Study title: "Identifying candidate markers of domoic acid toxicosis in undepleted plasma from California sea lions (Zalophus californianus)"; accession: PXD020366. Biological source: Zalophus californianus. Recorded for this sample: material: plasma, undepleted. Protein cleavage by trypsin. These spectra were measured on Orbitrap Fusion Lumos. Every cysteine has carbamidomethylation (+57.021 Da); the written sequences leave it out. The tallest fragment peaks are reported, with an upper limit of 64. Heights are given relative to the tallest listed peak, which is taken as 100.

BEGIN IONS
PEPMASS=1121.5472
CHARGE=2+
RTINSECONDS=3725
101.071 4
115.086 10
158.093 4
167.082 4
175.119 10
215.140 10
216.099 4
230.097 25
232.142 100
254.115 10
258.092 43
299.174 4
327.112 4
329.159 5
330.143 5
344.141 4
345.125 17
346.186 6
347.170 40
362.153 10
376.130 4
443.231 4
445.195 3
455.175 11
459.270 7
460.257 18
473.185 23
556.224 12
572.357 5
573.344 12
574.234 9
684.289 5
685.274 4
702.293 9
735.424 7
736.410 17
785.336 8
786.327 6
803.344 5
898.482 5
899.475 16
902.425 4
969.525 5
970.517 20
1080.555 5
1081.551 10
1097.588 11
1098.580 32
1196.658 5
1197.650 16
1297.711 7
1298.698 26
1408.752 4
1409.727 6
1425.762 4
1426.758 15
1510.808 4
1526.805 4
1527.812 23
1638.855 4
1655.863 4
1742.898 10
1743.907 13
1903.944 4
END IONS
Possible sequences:
1. ELPCSQTQTVQAYYILN[Deamidated]GR	firm, 99%
Elemental formula: C97H152N26O33S; Theoretical neutral mass: 2241.0736 Da; Backbone bonds with an ion: 15 of 18; Protein match: Alpha-2-macroglobulin (LOC113922167, A0A6J2D0A8); Protein's organism: Zalophus californianus; Observed mass: 2241.080 Da; Residues the ladder does not order: E1-C4
Explained peaks: [(101.071, "imm. Q"), (158.093, "y1-NH3"), (175.119, "y1"), (215.140, "a2"), (216.099, "internal SQ"), (232.142, "y2"), (299.174, "internal VQA"), (329.159, "y3-H2O"), (330.143, "y3-NH3"), (347.170, "y3"), (443.231, "y4-NH3"), (460.257, "y4"), (473.185, "internal PCSQ"), (573.344, "y5"), (574.234, "internal PCSQT"), (702.293, "internal PCSQTQ"), (736.410, "y6"), (899.475, "y7"), (970.517, "y8"), (1081.551, "y9-NH3"), (1098.580, "y9"), (1197.650, "y10"), (1298.698, "y11"), (1408.752, "y12-H2O"), (1409.727, "y12-NH3"), (1426.758, "y12"), (1527.812, "y13"), (1638.855, "y14-NH3"), (1655.863, "y14"), (1742.898, "y15"), (1743.907, "y15 M+1")]